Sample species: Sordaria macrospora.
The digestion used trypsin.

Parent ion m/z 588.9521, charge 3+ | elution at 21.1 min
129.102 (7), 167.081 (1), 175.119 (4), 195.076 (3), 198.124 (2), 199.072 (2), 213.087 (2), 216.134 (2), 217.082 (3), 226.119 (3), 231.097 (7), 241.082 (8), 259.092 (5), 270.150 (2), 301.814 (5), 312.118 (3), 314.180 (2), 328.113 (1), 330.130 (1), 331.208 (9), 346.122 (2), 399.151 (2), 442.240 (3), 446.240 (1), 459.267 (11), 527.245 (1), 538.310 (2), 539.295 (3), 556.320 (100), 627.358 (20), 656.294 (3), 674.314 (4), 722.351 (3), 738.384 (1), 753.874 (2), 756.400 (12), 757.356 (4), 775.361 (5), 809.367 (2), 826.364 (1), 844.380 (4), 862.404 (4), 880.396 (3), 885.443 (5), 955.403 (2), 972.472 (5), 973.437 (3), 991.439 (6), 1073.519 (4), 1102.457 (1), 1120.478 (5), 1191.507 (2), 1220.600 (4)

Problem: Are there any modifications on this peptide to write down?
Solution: No, none to report.

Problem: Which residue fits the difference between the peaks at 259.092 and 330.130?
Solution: The distance between the peaks is 71.038, which fits the residue mass of alanine (A), 71.037.

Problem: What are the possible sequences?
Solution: EEASKFTSEEAPQGVR [very high, 99%]

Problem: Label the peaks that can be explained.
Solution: 556.32 (y5), 627.36 (y6), 756.40 (y7), 459.27 (y4), 331.21 (y3), 241.08 (b2-H2O), 231.10 (a2), 991.44 (b9-H2O), 259.09 (b2), 775.36 (b7-H2O), 972.47 (y9), 885.44 (y8), 1120.48 (b10-H2O), 862.40 (b8-H2O), 175.12 (y1), 1220.60 (y11), 1073.52 (y10), 674.31 (b6-H2O), 226.12 (int(PQ)), 880.40 (b8), 442.24 (y4-NH3), 217.08 (int(SE)), 312.12 (b3-H2O), 539.30 (y5-NH3), 216.13 (int(SK)), 314.18 (y6(2+)), 199.07 (int(SE-H2O)), 270.15 (y5-NH3(2+)), 346.12 (int(SEE)), 1191.51 (b11-H2O), 198.12 (int(PQ-CO)), 753.87 (y14(2+)), 399.15 (b4-H2O), 738.38 (y7-H2O), 527.25 (b5-H2O), 328.11 (int(SEE-H2O)), 330.13 (b3)

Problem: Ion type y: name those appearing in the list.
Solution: y1, y3, y4, y5, y6, y7, y8, y9, y10, y11 and y14.

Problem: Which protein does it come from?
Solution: Arp2/3 complex 34 kDa subunit (SMACR_00432, A0A8S8ZUI1), residues 136 to 151.

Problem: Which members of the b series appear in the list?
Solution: b2, b3 and b8.

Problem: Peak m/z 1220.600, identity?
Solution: m/z 1220.600: y11, the last 11 residues (FTSEEAPQGVR), charge 1+.